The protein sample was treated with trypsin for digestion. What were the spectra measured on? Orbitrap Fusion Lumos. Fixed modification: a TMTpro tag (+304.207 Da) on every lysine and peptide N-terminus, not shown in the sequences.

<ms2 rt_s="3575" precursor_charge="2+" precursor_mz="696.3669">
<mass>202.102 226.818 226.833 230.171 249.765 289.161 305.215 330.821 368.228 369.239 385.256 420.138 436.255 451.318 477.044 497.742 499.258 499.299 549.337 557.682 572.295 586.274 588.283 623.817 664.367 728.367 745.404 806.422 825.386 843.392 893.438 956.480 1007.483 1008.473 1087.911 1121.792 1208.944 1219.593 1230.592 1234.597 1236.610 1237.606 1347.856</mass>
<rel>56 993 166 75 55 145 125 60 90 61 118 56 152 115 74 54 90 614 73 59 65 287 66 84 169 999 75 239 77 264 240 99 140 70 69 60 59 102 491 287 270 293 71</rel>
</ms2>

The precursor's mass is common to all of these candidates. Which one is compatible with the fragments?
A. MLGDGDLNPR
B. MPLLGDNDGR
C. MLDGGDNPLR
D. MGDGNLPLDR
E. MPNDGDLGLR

C

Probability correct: 99%
Peak labels: intact tag (305.215); y_3-NH3 (368.228); y_3 (385.256); b_1 (436.255); y_4 (499.299); b_2 (549.337); b_3 (664.367); y_7 (728.367); y_8-H2O (825.386); y_8 (843.392); b_6 (893.438); y_9 (956.480); b_7 (1007.483)